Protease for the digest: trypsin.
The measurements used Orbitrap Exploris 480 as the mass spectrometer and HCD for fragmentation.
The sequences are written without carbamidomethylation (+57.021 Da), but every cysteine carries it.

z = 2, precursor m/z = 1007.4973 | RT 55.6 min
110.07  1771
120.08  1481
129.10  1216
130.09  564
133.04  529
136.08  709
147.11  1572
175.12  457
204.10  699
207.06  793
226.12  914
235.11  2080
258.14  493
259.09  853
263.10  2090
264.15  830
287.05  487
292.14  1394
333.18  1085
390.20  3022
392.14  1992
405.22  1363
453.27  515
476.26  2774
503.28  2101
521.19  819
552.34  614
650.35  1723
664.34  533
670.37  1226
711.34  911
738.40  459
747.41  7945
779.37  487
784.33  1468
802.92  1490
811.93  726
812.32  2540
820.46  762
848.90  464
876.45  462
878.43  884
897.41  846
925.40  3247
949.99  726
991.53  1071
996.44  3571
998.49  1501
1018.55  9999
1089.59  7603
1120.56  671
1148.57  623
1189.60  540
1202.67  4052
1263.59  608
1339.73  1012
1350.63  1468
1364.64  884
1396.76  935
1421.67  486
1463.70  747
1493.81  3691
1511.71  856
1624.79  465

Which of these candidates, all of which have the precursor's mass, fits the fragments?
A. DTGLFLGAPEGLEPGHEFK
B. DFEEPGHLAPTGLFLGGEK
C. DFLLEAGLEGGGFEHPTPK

Choice B (DFEEPGHLAPTGLFLGGEK).

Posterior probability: 99%
Ion assignments: 147.11 [y(1)], 333.18 [y(3)], 390.20 [y(4)], 503.28 [y(5)], 650.35 [y(6)], 820.46 [y(8)], 1018.55 [y(10)], 1089.59 [y(11)], 1202.67 [y(12)], 1339.73 [y(13)], 670.37 [y(13)++], 1396.76 [y(14)], 1493.81 [y(15)], 747.41 [y(15)++], 811.93 [y(16)++], 876.45 [y(17)++], 949.99 [y(18)++], 263.10 [b(2)], 392.14 [b(3)], 521.19 [b(4)], 812.32 [b(7)], 925.40 [b(8)], 996.44 [b(9)], 1364.64 [b(13)], 1511.71 [b(14)], 1624.79 [b(15)], 129.10 [y(1)-H2O], 130.09 [y(1)-NH3], 258.14 [y(2)-H2O], 738.40 [y(15)-H2O++], 802.92 [y(16)-H2O++], 235.11 [a(2)], 784.33 [a(7)], 897.41 [a(8)], 998.49 [parent-H2O++], 259.09 [int(EE)], 292.14 [int(PGH)], 405.22 [int(PGHL)], 476.26 [int(PGHLA)], 110.07 [immonium H], 120.08 [immonium F]